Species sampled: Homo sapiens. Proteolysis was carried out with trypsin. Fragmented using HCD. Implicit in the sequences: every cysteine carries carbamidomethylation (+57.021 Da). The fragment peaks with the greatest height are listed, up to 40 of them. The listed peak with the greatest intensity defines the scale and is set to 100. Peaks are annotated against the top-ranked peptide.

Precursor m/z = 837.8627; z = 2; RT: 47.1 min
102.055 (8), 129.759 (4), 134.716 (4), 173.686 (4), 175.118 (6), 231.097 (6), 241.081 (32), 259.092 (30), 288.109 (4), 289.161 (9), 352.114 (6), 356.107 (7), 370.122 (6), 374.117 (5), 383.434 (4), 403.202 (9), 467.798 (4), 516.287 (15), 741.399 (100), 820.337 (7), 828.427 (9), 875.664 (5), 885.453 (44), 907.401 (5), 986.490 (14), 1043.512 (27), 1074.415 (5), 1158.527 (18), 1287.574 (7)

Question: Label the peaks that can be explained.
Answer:
175.118  y1 +R
289.161  y2 +N
403.202  y3 +N
516.287  y4 +L
741.399  y6 +PQ
828.427  y7 +S
885.453  y8 +G
986.490  y9 +T
1043.512  y10 +G
1158.527  y11 +D
1287.574  y12 +E
259.092  b2 +EE
241.081  b2-H2O
370.122  b3-H2O
102.055  a1
231.097  a2
356.107  int EED-H2O
374.117  int EED

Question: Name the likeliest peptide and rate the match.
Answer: EEEEDGTGSPQLNNR (secure, 99%)

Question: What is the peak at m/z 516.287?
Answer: Peak at m/z 516.287, assigned y4: the last 4 residues (LNNR), charge 1+.